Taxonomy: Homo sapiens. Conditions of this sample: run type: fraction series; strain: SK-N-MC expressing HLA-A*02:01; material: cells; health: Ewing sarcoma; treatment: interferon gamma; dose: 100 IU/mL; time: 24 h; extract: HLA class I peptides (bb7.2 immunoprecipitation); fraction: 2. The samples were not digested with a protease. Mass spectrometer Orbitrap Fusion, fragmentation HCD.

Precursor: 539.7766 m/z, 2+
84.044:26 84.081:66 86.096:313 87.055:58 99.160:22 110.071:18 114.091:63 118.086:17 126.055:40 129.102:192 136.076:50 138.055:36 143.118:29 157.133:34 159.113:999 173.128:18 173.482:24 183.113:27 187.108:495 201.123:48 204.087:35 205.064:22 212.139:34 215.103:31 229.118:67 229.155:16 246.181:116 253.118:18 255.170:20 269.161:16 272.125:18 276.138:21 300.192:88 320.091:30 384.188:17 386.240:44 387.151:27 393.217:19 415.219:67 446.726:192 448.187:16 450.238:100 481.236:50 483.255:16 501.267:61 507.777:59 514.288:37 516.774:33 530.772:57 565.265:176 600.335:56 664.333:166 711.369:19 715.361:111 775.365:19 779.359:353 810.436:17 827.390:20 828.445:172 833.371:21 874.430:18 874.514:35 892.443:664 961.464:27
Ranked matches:
  SVLDVDGM[+15.9949]KV: 99%
Chemical formula: C45H79N11O17S
Monoisotopic mass: 1077.5376 Da
Mass error: +1.0 ppm
Share of listed intensity explained: 84%
Source protein: Synaptojanin-2 (SYNJ2, O15056)
Ions assigned:
- a2+, 159.11
- y8+, 892.44
- b2+, 187.11
- y7+, 779.36
- imm L/I, 86.10
- y8++, 446.73
- y5+, 565.27
- y8-CH4SO+, 828.45
- y6+, 664.33
- y2+, 246.18
- y7-CH4SO+, 715.36
- y4+, 450.24
- b3+, 300.19
- internal LD, 229.12
- b4+, 415.22
- imm K-NH3, 84.08
- y5-CH4SO+, 501.27
- precursor-CH4SO++, 507.78
- precursor-H2O++, 530.77
- y6-CH4SO+, 600.34
- b9++, 481.24
- internal LD-CO, 201.12
- y4-CH4SO+, 386.24
- b5+, 514.29
- internal DV, 215.10
- internal DGM[+15.9949], 320.09
- internal DVDG, 387.15
- b9+, 961.46
- internal GM[+15.9949], 205.06
- internal M[+15.9949]K, 276.14
- b8+, 833.37
- y3+, 393.22
- y8-H2O+, 874.43
- internal VDG, 272.13
- y1+, 118.09
- internal DGM[+15.9949]K, 448.19
- y2-NH3+, 229.16